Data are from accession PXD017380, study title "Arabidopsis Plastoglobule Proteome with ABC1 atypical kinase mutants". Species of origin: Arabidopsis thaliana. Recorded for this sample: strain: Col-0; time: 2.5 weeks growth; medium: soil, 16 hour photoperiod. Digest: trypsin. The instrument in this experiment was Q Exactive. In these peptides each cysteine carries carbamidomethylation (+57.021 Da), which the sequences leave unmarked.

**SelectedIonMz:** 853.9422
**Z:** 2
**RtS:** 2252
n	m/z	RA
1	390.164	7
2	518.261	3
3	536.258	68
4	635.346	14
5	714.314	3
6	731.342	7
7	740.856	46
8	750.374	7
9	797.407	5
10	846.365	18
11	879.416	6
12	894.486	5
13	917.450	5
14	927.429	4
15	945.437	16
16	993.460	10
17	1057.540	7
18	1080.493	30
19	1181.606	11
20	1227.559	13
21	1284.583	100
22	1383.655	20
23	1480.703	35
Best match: LLPVGFSNEDVPYEK
Confidence in the match: 0.99
Mods: none; Monoisotopic mass: 1705.8563 Da; Precursor error: +7.9 ppm; Backbone bonds with an ion: 10 of 14; Measured neutral mass: 1705.870 Da; Stretches of unproven order: V11-K15
Peak labels:
y4-H2O	518.26
y5	635.35
y13²⁺	740.86
y6	750.37
y14²⁺	797.41
y7	879.42
y8	993.46
y9	1080.49
y10	1227.56
y11	1284.58
y12	1383.66
y13	1480.70